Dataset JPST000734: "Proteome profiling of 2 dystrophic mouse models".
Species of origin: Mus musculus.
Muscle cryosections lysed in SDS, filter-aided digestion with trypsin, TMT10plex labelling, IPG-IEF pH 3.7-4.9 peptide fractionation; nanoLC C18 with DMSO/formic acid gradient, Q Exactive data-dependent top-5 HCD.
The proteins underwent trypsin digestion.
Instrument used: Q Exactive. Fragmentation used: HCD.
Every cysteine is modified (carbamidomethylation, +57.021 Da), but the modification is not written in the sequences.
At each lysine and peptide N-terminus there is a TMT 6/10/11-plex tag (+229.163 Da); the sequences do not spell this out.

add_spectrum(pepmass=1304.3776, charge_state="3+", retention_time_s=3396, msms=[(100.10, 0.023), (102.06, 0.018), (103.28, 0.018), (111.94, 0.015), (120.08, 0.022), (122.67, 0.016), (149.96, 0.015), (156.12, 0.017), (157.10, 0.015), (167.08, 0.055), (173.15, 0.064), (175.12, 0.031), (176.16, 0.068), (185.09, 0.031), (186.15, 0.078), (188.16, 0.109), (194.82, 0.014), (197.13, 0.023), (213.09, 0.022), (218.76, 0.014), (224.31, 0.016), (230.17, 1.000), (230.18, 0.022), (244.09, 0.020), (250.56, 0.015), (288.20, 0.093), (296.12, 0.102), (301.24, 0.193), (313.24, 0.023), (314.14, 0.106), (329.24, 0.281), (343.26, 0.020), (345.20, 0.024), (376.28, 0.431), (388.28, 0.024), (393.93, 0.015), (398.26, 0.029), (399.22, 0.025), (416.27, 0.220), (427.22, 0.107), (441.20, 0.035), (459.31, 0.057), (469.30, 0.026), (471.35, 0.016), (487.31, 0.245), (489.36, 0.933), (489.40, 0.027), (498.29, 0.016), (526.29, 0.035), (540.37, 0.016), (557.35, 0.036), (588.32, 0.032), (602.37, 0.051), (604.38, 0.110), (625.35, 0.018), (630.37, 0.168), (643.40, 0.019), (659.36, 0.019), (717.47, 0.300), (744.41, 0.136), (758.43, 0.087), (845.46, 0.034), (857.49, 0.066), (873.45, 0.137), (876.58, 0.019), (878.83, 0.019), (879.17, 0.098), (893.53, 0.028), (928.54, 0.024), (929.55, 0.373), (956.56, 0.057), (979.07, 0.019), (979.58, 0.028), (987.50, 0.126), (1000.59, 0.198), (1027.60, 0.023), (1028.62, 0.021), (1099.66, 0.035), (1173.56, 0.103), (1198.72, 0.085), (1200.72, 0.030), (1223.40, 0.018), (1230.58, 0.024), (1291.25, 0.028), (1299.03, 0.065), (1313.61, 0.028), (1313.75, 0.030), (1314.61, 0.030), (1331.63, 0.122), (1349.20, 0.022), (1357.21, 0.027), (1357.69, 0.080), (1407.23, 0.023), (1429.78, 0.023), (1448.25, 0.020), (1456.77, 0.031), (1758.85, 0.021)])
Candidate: VSAE[+14.0157]NENGEGTPSEIVVVAKDDVVAPDLDLK
Confidence: good, 90%
Lower-ranked matches: n/a
Modified residues: methylation on E4
Elemental formula: C162[13C]12H287N38[15N]3O59
Explained intensity: 79%
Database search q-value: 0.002
Order not shown by the fragments: G8-E9, P12-A19, K20-D21, P26-D27
Annotated peaks: y1 376.28 | y2 489.36 | y3 604.38 | y4 717.47 | y6 929.55 | y7 1000.59 | y8 1099.66 | y9 1198.72 | y10 1313.75 | y12++ 893.53 | b1 329.24 | b2 416.27 | b3 487.31 | b4 630.37 | b5 744.41 | b6 873.45 | b7 987.50 | b9 1173.56 | b10 1230.58 | b11 1331.63 | b22++ 1357.21 | y2-H2O 471.35 | b2-H2O 398.26 | b3-H2O 469.30 | b11-H2O 1313.61 | b11-NH3 1314.61 | a1 301.24 | a2 388.28 | a3 459.31 | a4 602.37 | a6 845.46 | internal PS-CO 157.10 | internal PS-H2O 167.08 | internal PS 185.09 | internal PD 213.09 | internal NE 244.09 | internal PSE-H2O 296.12 | internal PSE 314.14 | internal PSEI 427.22 | internal PDLD 441.20 | internal PSEIV 526.29 | internal KDD 588.32 | internal PSEIVV 625.35 | internal VAKD 643.40 | internal AKDD 659.36 | imm(E) 102.06 | tag ion 230.17